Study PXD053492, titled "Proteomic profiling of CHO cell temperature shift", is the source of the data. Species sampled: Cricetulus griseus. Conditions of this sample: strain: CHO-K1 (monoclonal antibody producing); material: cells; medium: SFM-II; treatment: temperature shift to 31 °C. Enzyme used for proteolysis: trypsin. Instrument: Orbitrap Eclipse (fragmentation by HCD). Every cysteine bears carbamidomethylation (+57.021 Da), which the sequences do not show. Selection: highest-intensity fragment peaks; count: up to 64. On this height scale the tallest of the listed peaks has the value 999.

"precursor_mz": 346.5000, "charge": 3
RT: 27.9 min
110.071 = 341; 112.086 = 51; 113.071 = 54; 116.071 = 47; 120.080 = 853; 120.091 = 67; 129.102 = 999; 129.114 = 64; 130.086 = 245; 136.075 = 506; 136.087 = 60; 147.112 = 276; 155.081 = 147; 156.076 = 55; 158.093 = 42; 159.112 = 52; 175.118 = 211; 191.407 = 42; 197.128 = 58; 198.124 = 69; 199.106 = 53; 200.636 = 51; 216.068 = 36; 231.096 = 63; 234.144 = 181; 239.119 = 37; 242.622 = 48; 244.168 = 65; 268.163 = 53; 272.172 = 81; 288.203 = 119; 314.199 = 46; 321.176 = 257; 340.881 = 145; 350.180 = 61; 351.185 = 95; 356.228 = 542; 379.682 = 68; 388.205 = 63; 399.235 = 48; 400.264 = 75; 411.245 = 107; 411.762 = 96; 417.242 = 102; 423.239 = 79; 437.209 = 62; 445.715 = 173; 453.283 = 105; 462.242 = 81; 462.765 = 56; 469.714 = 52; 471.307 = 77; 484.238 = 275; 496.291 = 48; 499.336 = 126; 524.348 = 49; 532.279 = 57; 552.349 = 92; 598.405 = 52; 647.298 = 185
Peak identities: 175.12 [y1 +R]; 288.20 [y2 +I]; 417.24 [y3 +E]; 532.28 [y4 +D]; 647.30 [y5 +D]; 388.21 [y6^2 +K]; 445.72 [y7^2 +D]; 158.09 [y1-NH3]; 399.24 [y3-H2O]; 379.68 [y6-NH3^2]; 437.21 [y7-NH3^2]; 112.09 [imm. R-NH3]; 120.08 [imm. F]; 129.11 [imm. R]
Leading candidate: FDKDDEIR
Certainty: 99%
Modifications: none | Formula: C44H68N12O17 | Theoretical neutral mass: 1036.4825 Da | Cleavages seen: 7 of 7 | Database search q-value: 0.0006 | Order taken from the database: none